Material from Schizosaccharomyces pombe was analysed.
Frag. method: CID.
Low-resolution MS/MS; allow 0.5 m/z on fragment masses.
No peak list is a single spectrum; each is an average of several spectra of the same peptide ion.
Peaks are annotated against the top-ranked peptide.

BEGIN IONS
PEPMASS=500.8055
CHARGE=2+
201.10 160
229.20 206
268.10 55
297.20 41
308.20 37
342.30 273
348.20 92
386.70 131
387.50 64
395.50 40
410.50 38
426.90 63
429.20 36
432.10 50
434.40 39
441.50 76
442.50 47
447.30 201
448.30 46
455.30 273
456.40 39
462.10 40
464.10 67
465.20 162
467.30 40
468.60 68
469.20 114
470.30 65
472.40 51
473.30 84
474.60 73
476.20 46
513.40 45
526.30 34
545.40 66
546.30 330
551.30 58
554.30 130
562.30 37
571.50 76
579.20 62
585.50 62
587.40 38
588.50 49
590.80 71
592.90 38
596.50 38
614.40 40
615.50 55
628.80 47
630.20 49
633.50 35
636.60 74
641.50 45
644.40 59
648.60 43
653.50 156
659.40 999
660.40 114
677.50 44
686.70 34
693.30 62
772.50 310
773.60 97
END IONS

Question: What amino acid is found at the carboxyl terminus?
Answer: K, that is, lysine.

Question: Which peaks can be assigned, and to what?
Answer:
m/z 348.20: y3
m/z 447.30: y4
m/z 546.30: y5
m/z 659.40: y6
m/z 772.50: y7
m/z 386.70: y7^2
m/z 229.20: b2
m/z 342.30: b3
m/z 455.30: b4
m/z 554.30: b5
m/z 653.50: b6
m/z 641.50: y6-18
m/z 201.10: a2
m/z 448.30: y4 13C
m/z 456.40: b4 13C
m/z 660.40: y6 13C
m/z 773.60: y7 13C

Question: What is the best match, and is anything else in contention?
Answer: DLIIVVNSK, 99%

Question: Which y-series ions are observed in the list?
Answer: y3, y4, y5, y6 and y7.

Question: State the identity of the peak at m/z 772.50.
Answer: m/z: 772.50 | Ion: y7 | Description: the last 7 residues (IIVVNSK), charge 1+